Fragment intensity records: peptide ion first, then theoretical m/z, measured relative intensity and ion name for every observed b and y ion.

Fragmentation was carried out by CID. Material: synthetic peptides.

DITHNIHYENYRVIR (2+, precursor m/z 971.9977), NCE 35
387.271	20	y3
467.225	30	b4
475.264	10	y7^2
543.373	10	y4
581.268	90	b5
681.867	20	y10^2
694.352	70	b6
706.436	10	y5
738.889	30	y11^2
778.866	20	b12^2
807.418	70	y12^2
820.479	140	y6
828.400	60	b13^2
831.411	50	b7
857.942	60	y13^2
884.942	60	b14^2
914.484	999	y14^2
949.521	80	y7
994.474	20	b8
1112.585	50	y8
1123.517	80	b9
1249.644	60	y9
1362.728	30	y10
1556.724	20	b12
1655.792	10	b13
1768.877	80	b14

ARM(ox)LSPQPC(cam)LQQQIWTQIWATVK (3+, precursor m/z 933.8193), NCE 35
288.152	10	b5^2
347.229	72	y3
359.218	10	y6^2
375.181	21	b3
400.708	31	b7^2
418.266	134	y4
423.248	10	y7^2
449.234	21	b8^2
473.771	10	y8^2
488.265	72	b4
529.250	41	b9^2
575.297	196	b5
585.792	51	b10^2
604.345	247	y5
623.353	31	y10^2
649.821	72	b11^2
672.350	21	b6
687.382	31	y11^2
713.850	165	b12^2
717.429	113	y6
751.412	82	y12^2
777.879	391	b13^2
800.408	639	b7
815.441	103	y13^2
834.421	999	b14^2
845.488	185	y7
871.983	175	y14^2
897.461	350	b8
946.536	258	y8
951.998	21	y15^2
977.985	134	b16^2
1000.525	803	y16^2
1042.014	93	b17^2
1057.492	72	b9
1064.554	41	y17^2
1098.556	340	b18^2
1113.080	443	y18^2
1132.615	783	y9
1156.596	134	y19^2
1170.576	124	b10
1191.596	371	b19^2
1213.138	41	y20^2
1227.115	72	b20^2
1245.699	268	y10
1277.638	144	b21^2
1286.656	31	y21^2
1298.634	72	b11
1327.172	72	b22^2
1373.758	144	y11
1426.693	41	b12
1501.816	62	y12
1554.752	10	b13
1629.875	21	y13
1742.959	10	y14

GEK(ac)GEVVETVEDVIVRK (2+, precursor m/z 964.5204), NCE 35
303.214	40	y2
357.177	180	b3
402.282	100	y3
414.198	40	b4
486.238	120	b9^2
515.366	210	y4
535.772	20	b10^2
543.241	110	b5
594.335	40	y10^2
600.293	10	b11^2
614.435	539	y5
642.309	140	b6
643.869	20	y11^2
657.807	20	b12^2
693.404	60	y12^2
707.341	40	b13^2
729.462	300	y6
741.378	150	b7
757.925	40	y13^2
786.436	190	y14^2
813.417	30	b15^2
858.504	420	y7
870.420	180	b8
871.488	999	y15^2
891.468	90	b16^2
936.010	100	y16^2
957.573	180	y8
971.468	30	b9
1058.620	569	y9
1070.536	60	b10
1187.663	819	y10
1199.579	80	b11
1286.731	899	y11
1314.606	160	b12
1385.800	390	y12
1413.674	40	b13
1514.842	50	y13
1526.758	40	b14
1571.864	170	y14
1625.827	20	b15
1781.928	30	b16

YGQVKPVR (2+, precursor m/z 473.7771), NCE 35
175.119	150	y1
221.092	120	b2
250.171	10	y4^2
274.187	40	y2
299.705	40	y5^2
337.187	40	b6^2
349.151	599	b3
363.735	180	y6^2
371.240	999	y3
386.721	60	b7^2
392.245	919	y7^2
448.219	330	b4
499.335	999	y4
576.314	110	b5
598.404	859	y5
673.367	20	b6
726.462	100	y6
772.435	130	b7
783.484	60	y7

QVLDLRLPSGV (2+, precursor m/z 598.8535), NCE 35
175.108	21	y2
228.134	179	b2
262.140	42	y3
341.218	189	b3
359.193	999	y4
419.761	21	b7^2
428.748	53	y8^2
456.245	116	b4
468.287	53	b8^2
472.277	620	y5
485.290	337	y9^2
511.803	63	b9^2
534.824	21	y10^2
540.314	147	b10^2
569.329	84	b5
628.378	936	y6
725.430	126	b6
741.462	536	y7
838.515	400	b7
856.489	568	y8
969.573	778	y9

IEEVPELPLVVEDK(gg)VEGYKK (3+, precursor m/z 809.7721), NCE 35
243.134	50	b2
372.177	100	b3
471.245	130	b4
495.293	20	y4
704.378	20	y11^2
760.920	10	y12^2
930.509	20	y15^2
965.541	20	y7
967.012	10	b16^2
979.036	999	y16^2
1028.570	140	y17^2
1093.091	160	y18^2
1157.612	30	y19^2
1209.611	10	y9
1308.679	10	y10

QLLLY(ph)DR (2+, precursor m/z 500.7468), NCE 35
175.119	120	y1
242.150	120	b2
290.146	150	y2
323.633	20	y4^2
355.234	100	b3
380.175	549	y5^2
468.318	70	b4
533.176	999	y3
646.260	519	y4
711.348	30	b5
759.344	330	y5
826.375	40	b6
872.428	10	y6

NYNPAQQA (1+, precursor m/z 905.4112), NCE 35
346.172	30	y3
392.156	30	b3
514.262	999	y5
560.246	40	b5
628.305	280	y6
688.305	300	b6
791.368	20	y7
816.363	509	b7